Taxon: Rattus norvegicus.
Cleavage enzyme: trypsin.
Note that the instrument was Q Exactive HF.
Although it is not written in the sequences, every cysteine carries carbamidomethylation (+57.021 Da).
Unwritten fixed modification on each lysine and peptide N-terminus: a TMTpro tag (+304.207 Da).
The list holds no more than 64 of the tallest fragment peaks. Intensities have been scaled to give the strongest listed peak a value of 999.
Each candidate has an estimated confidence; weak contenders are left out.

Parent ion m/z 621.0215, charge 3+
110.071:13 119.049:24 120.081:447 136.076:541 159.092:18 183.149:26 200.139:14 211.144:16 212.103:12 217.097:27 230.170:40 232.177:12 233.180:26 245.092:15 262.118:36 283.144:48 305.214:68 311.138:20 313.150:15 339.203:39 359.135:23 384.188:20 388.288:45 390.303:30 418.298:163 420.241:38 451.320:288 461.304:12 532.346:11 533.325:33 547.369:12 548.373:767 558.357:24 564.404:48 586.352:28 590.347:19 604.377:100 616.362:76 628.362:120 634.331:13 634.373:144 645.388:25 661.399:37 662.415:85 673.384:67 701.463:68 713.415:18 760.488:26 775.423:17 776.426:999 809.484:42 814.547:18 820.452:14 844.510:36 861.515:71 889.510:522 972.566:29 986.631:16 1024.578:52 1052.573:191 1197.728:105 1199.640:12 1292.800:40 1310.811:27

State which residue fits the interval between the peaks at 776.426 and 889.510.
The spacing comes out at 113.084. That corresponds to leucine or isoleucine (L/I), residue mass 113.084.

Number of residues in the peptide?
Its length is 10 residues.

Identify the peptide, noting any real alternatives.
LWGDIYFNPK, probability 99%

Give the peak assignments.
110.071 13 ?
119.049 24 ?
120.081 447 F immonium
136.076 541 Y immonium
159.092 18 W immonium
183.149 26 ?
200.139 14 ?
211.144 16 ?
212.103 12 NP internal
217.097 27 ?
230.170 40 ?
232.177 12 ?
233.180 26 ?
245.092 15 ?
262.118 36 FN internal
283.144 48 YF-CO internal
305.214 68 whole tag
311.138 20 YF internal
313.150 15 ?
339.203 39 ?
359.135 23 WGD internal
384.188 20 ?
388.288 45 ?
390.303 30 a1
418.298 163 b1
420.241 38 ?
451.320 288 y1
461.304 12 ?
532.346 11 ?
533.325 33 ?
547.369 12 ?
548.373 767 y2
558.357 24 ?
564.404 48 ?
586.352 28 ?
590.347 19 ?
604.377 100 b2
616.362 76 ?
628.362 120 ?
634.331 13 ?
634.373 144 ?
645.388 25 y3-NH3
661.399 37 b3
662.415 85 y3
673.384 67 ?
701.463 68 ?
713.415 18 ?
760.488 26 ?
775.423 17 ?
776.426 999 b4
809.484 42 y4
814.547 18 ?
820.452 14 ?
844.510 36 ?
861.515 71 a5
889.510 522 b5
972.566 29 ?
986.631 16 ?
1024.578 52 a6
1052.573 191 b6
1197.728 105 ?
1199.640 12 b7
1292.800 40 ?
1310.811 27 ?

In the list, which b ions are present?
b1, b2, b3, b4, b5, b6 and b7.

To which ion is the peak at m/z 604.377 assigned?
m/z 604.377 is b2: the first 2 residues (LW), charge 1+.